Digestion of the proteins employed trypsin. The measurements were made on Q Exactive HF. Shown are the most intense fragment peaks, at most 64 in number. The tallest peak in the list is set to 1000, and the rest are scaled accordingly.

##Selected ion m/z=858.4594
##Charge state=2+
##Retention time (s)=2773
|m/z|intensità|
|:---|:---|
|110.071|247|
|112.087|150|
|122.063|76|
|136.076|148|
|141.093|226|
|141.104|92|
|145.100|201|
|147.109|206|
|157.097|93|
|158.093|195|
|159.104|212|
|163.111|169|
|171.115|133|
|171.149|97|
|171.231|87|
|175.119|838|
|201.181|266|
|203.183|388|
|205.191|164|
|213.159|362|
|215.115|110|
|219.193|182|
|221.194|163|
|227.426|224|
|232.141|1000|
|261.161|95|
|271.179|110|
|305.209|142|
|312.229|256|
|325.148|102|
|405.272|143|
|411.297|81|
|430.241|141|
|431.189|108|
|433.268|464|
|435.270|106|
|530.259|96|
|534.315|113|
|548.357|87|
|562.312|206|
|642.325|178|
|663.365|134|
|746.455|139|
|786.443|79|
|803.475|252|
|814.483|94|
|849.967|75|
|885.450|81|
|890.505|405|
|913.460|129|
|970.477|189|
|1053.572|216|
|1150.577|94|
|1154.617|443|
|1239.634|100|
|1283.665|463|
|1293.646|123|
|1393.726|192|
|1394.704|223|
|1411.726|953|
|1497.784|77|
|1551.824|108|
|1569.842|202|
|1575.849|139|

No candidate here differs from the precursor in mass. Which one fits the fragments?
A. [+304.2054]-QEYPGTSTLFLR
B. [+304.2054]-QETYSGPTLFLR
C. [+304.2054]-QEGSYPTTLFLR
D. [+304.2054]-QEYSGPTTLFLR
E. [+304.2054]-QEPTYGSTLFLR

(B)
Matched fragment ions of the b and y series: 8 for A, 15 for B, 8 for C, 8 for D and 8 for E.

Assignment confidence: 99%
Labelled peaks: 175.119 [y1], 435.270 [y3], 548.357 [y4], 746.455 [y6], 803.475 [y7], 890.505 [y8], 1053.572 [y9], 1154.617 [y10], 1283.665 [y11], 642.325 [y11++], 433.268 [b1], 562.312 [b2], 663.365 [b3], 913.460 [b5], 970.477 [b6], 158.093 [y1-NH3], 271.179 [y2-NH3], 786.443 [y7-NH3], 1150.577 [b8-H2O], 405.272 [a1], 534.315 [a2], 261.161 [int(LF)], 112.087 [immonium R-NH3], 136.076 [immonium Y]